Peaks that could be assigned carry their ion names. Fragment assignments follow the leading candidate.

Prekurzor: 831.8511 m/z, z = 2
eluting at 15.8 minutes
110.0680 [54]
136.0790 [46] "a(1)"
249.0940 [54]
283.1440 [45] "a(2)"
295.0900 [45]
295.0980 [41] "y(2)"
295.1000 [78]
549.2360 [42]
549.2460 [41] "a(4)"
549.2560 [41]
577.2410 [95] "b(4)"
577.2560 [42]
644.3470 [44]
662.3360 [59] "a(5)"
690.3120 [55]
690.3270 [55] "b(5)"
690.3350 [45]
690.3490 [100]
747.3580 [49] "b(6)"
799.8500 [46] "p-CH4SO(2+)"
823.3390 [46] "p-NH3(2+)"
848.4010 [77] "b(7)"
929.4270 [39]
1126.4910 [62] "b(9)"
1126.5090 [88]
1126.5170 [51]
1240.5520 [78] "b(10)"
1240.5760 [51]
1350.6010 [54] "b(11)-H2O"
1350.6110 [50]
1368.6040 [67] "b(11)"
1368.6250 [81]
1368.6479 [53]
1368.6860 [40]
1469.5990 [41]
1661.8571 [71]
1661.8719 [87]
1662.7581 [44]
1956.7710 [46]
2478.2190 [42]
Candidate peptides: {"YFEHIGTYDNQM(+15.99)E": "very strong"}
Theoretical neutral mass: 1661.6668 Da
Precursor error: +12.5 ppm
Explained intensity: 38%
Backbone bonds with an ion: 7 of 12
Protein match: Polypeptide N-acetylgalactosaminyltransferase 6 (GALNT6, Q8NCL4)
Taxon: Homo sapiens
Observed mass: 1661.688 Da
Residues whose order the peaks leave open: Y1-H4, Y8-D9, M12-E13

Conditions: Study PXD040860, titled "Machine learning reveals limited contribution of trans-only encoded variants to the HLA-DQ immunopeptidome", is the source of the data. The sample is from Homo sapiens. Sample conditions: run type: fraction series; strain: IHW09063; material: HLA-homozygous B lymphoblastoid cells; medium: RPMI with 15% fetal bovine serum and sodium pyruvate; extract: HLA-DQ-bound peptides (SPVL3 antibody affinity eluate); fraction: RP-HPLC fraction 20. Protease treatment was omitted before the peptides were measured. Spectra were acquired on TripleTOF 5600.